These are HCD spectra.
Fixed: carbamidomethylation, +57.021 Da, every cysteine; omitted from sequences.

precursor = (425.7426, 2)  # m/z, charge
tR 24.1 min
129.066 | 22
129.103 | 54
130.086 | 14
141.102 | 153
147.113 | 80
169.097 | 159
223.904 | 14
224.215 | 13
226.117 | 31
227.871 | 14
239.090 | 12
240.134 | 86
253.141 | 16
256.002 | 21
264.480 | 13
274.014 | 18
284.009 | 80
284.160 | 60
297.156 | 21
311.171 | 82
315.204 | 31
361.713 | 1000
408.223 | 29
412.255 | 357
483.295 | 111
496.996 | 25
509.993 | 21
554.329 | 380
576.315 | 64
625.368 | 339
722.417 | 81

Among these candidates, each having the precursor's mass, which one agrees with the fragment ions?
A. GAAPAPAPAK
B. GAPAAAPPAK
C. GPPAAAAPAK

B

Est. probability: 99%
Fragment matches:
129.07 → b2
129.10 → y1-H2O
130.09 → y1-NH3
141.10 → int. AP-CO
147.11 → y1
169.10 → int. AP
226.12 → b3
240.13 → int. APA
297.16 → b4
311.17 → int. APAA
315.20 → y3
361.71 → y8²⁺
408.22 → int. PAAAP
412.26 → y4
483.30 → y5
554.33 → y6
625.37 → y7
722.42 → y8